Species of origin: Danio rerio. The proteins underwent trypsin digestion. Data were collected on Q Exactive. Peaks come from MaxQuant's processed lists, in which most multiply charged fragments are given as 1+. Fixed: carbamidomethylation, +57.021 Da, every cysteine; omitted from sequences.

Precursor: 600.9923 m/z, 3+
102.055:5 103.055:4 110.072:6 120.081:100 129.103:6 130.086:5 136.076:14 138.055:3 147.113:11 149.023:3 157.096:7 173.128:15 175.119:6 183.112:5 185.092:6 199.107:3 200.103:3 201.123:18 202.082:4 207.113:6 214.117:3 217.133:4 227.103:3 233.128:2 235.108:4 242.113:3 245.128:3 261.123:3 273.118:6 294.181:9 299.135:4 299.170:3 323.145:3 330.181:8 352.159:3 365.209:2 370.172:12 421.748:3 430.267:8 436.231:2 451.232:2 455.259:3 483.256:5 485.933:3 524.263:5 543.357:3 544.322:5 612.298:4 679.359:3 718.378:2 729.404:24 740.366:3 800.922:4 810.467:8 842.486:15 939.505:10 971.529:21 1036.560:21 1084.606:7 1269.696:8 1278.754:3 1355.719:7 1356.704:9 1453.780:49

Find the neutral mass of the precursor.
1799.955 Da, where the mass equals 3 times (m/z − 1.00728).

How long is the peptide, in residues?
17 residues in total.

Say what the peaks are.
102.055 immonium E, 110.072 immonium H, 120.081 immonium F, 129.103 y1-H2O, 130.086 y1-NH3, 147.113 y1, 157.096 int(PS-CO), 173.128 a2, 183.112 b2-H2O, 185.092 int(PS), 201.123 b2, 202.082 int(SGG), 207.113 int(SF-CO), 217.133 int(FP-CO), 235.108 int(SF), 242.113 int(PSG), 245.128 int(FP), 273.118 int(SGGA), 294.181 y2, 299.135 int(PSGG), 299.170 int(LGQ), 323.145 int(GQH), 330.181 b3-H2O, 365.209 y6++, 370.172 int(PSGGA), 421.748 y7++, 436.231 int(LGQH), 483.256 int(PSGGAI), 544.322 y4, 729.404 y6, 800.922 y15++, 842.486 y7, 971.529 y8, 1084.606 y9, 1269.696 y12, 1453.780 y14

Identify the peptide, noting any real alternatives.
LSFPSGGAIELGQHLFK (0.99)